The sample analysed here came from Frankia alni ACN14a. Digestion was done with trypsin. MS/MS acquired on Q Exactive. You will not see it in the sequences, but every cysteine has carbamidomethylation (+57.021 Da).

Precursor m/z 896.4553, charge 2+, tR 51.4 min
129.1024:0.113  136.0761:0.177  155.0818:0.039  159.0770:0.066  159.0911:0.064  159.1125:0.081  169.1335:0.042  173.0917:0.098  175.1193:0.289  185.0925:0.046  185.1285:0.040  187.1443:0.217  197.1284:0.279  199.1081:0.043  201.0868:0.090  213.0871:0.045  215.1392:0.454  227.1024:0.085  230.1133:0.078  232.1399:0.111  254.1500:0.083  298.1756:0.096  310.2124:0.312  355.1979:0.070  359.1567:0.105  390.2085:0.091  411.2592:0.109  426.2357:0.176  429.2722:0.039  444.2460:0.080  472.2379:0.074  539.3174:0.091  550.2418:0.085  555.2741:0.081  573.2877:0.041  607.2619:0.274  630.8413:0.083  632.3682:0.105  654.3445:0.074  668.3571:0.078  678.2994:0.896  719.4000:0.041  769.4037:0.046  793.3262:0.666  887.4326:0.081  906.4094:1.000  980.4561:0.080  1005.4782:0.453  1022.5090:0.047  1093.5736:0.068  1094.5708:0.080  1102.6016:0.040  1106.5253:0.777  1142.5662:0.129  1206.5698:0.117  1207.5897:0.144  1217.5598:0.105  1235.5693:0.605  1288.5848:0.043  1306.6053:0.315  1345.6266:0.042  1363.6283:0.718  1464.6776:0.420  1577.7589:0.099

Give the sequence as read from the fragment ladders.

For precursor m/z 896.4553 and charge 2+: neutral mass 1790.896 Da.

y fragments, read from the C-terminus, starting with one water and one proton (19.018):
y1 175.1193: +156.1015 = R
y2 232.1399: +57.0206 = G
y4 390.2085: +158.0686 = a gap (could be A + S, or G + T, in either order)
y5 550.2418: +160.0333 = C(+57.02)
y6 607.2619: +57.0201 = G
y7 678.2994: +71.0375 = A
y8 793.3262: +115.0268 = D
y9 906.4094: +113.0832 = L/I
y10 1005.4782: +99.0688 = V
y11 1106.5253: +101.0471 = T
y12 1235.5693: +129.0440 = E
y13 1306.6053: +71.0360 = A
y14 1363.6283: +57.0230 = G
y15 1464.6776: +101.0493 = T
y16 1577.7589: +113.0813 = L/I
From the last y ion to the whole peptide (MH+): 214.14 = a gap (could be L/I + T, in either order)

b ions in order from the N-terminus, measured from a proton (1.007):
b2 215.1392: +214.1319 = a gap (could be L/I + T, in either order)
b4 429.2722: +214.1330 = a gap (could be L/I + T, in either order)

Result: [gap 214.1319]LTGAETVLDAGC[gap 158.0686]GR, incomplete where a mass is shown. Each L may be isoleucine.

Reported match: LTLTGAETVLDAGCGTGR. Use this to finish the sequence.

LT weighs 214.132, for the gap of 214.1319.
GT weighs 158.069, for the gap of 158.0686.
Whole peptide: calculated 1790.883 Da, measured 1790.896.

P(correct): 90%
Assignments: 175.1193 y1 | 232.1399 y2 | 390.2085 y4 | 550.2418 y5 | 607.2619 y6 | 678.2994 y7 | 793.3262 y8 | 906.4094 y9 | 1005.4782 y10 | 1106.5253 y11 | 1235.5693 y12 | 1306.6053 y13 | 1363.6283 y14 | 1464.6776 y15 | 1577.7589 y16 | 215.1392 b2 | 429.2722 b4 | 1217.5598 y12-H2O | 1288.5848 y13-H2O | 1345.6266 y14-H2O | 197.1284 b2-H2O | 310.2124 b3-H2O | 411.2592 b4-H2O | 539.3174 b6-H2O | 668.3571 b7-H2O | 769.4037 b8-H2O | 187.1443 a2 | 159.0770 internal-TG | 173.0917 internal-AE-CO | 201.0868 internal-AE | 230.1133 internal-TGA | 359.1567 internal-TGAE